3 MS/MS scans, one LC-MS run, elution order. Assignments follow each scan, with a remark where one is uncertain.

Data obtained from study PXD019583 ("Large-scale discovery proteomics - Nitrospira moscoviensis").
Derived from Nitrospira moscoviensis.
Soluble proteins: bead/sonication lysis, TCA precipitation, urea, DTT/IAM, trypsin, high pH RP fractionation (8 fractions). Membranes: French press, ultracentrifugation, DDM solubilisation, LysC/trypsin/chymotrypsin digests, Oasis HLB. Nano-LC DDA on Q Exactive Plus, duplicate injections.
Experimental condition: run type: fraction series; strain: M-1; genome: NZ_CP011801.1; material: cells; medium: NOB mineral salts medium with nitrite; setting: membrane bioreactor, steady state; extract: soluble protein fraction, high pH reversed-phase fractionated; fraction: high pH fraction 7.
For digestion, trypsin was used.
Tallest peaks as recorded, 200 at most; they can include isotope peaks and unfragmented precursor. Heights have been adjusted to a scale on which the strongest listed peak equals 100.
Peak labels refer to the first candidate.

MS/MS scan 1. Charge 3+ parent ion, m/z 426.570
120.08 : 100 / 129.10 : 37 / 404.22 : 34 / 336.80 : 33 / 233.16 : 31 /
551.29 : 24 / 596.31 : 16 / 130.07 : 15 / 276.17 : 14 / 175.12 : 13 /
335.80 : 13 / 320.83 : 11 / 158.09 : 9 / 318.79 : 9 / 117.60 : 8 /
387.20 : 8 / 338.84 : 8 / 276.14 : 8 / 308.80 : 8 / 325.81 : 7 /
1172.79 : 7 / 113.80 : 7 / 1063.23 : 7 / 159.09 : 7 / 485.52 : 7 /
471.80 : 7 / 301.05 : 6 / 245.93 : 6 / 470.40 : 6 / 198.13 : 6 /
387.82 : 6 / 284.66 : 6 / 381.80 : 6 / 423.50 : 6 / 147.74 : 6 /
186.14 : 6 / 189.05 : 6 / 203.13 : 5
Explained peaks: 175.12 = y1 +R | 276.17 = y2 +T | 404.22 = y3 +Q | 551.29 = y4 +F | 158.09 = y1-NH3 | 387.20 = y3-NH3 | 596.31 = b5-H2O | 276.14 = internal-FQ | 120.08 = immonium F | 159.09 = immonium W
Peptide matches:
  EGLKWLFQTR (85%)
  another sequence or form (15%)
Formula: C60H92N16O15

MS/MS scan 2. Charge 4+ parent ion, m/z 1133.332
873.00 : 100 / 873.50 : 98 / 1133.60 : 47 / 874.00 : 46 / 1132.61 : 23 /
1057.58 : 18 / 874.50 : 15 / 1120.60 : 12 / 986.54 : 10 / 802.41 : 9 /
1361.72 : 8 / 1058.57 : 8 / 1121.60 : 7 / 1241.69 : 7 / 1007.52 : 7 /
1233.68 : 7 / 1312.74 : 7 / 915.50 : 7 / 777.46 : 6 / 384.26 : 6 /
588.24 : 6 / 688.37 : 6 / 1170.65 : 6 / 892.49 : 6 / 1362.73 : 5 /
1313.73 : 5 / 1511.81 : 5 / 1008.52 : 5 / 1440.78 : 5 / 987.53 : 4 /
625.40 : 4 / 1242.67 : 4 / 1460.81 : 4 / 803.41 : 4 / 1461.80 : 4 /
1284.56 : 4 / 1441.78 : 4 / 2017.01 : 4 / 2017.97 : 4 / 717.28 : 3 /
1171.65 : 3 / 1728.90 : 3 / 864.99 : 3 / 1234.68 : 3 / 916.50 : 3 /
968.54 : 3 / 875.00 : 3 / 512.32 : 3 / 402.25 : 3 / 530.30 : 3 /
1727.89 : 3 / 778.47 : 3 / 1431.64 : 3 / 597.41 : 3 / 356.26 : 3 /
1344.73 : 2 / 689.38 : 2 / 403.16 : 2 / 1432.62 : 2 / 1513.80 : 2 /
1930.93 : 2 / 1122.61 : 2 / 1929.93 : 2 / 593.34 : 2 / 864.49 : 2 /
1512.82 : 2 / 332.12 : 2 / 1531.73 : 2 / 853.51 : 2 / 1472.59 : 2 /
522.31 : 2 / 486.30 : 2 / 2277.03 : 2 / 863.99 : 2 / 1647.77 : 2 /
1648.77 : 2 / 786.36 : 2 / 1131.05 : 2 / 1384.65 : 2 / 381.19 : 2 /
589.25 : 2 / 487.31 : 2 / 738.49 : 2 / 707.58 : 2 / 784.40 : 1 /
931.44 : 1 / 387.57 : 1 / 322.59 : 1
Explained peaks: none
Peptide matches: no confident match

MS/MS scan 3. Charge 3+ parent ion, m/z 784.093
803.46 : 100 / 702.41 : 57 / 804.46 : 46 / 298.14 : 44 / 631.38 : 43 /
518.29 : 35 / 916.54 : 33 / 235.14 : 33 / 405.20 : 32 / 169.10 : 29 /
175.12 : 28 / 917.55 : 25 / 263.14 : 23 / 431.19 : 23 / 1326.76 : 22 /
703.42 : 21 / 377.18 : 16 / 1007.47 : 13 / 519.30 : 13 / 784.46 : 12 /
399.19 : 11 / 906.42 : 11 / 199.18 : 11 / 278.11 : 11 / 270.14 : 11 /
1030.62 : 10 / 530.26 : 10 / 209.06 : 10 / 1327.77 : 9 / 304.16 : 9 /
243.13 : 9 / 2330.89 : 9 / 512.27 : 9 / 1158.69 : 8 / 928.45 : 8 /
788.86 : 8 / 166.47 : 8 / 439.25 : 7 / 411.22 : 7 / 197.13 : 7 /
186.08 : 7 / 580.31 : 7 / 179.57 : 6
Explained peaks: none
Peptide matches: no confident match